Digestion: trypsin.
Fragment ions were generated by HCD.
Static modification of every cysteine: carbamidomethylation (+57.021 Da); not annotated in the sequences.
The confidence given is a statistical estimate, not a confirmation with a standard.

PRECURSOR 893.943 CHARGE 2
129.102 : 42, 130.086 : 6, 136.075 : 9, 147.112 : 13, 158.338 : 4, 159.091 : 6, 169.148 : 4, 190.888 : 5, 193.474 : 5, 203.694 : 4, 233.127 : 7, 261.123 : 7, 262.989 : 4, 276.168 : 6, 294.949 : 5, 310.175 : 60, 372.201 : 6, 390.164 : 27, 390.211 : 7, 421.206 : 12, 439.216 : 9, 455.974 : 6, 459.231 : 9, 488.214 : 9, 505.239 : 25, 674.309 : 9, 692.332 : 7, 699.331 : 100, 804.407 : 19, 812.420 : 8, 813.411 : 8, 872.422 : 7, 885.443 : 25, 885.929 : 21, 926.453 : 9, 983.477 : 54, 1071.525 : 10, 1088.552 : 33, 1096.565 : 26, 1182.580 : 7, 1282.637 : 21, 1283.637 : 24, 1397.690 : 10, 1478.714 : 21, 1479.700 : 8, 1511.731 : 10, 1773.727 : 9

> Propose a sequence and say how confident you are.
KFNDWLGNLPYEYK (firm)

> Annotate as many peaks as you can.
129.102 = y1-H2O, 130.086 = y1-NH3, 136.075 = Y immonium, 147.112 = y1, 159.091 = W immonium, 233.127 = PY-CO internal, 261.123 = PY internal, 276.168 = b2, 310.175 = y2, 372.201 = b3-H2O, 390.164 = PYE internal, 390.211 = b3, 421.206 = y3-H2O, 439.216 = y3, 488.214 = b4-NH3, 505.239 = b4, 699.331 = y5, 804.407 = b6, 812.420 = y6, 885.443 = precursor-NH3++, 926.453 = y7, 983.477 = y8, 1071.525 = b9-NH3, 1088.552 = b9, 1096.565 = y9, 1282.637 = y10, 1283.637 = y10 M+1, 1397.690 = y11, 1511.731 = y12